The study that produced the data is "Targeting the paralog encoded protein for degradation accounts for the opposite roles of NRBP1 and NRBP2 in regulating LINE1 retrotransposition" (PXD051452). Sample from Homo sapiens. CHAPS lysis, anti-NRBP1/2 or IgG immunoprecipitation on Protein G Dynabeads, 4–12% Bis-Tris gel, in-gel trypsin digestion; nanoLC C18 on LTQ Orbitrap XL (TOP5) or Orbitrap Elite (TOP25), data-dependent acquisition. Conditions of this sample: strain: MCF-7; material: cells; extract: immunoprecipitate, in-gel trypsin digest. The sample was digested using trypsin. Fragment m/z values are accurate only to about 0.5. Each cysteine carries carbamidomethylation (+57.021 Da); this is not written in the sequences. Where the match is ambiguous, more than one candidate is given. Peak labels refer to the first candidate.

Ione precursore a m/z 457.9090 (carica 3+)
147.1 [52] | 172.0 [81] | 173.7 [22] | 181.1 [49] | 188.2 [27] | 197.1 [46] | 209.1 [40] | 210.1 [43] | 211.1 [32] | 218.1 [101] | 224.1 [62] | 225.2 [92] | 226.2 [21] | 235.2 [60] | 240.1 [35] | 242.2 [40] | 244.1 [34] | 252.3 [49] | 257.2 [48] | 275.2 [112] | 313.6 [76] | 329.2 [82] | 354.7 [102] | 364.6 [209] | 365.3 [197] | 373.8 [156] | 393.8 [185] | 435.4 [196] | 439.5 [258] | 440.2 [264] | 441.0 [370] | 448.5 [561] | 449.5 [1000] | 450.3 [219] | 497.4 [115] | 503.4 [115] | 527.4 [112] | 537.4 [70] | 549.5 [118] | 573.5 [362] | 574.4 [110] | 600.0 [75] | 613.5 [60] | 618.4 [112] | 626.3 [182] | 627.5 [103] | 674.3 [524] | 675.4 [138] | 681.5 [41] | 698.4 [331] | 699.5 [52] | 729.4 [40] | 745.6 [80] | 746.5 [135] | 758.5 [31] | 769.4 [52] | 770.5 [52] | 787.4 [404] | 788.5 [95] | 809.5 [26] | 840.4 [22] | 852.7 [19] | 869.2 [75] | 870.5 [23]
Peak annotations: 147.1 -> y1 +K, 275.2 -> y2 +K, 503.4 -> y4 +VE, 252.3 -> y4(2+), 618.4 -> y5 +D, 746.5 -> y6 +Q, 373.8 -> y6(2+), 573.5 -> y10(2+), 497.4 -> b5, 626.3 -> b6 +E, 435.4 -> b8(2+) +QD, 549.5 -> b10(2+) +VE, 613.5 -> b11(2+) +K, 729.4 -> y6-17, 209.1 -> b2-17
Possible identities:
  (+26)-AKEAAEQDVEKK (85%)
  other (15%)
Mods: an acetaldehyde adduct on the N-terminus
Error: +0.7 ppm
Intensity explained: 21%
From protein: Large ribosomal subunit protein eL13 (RPL13, P26373)
Organism: Homo sapiens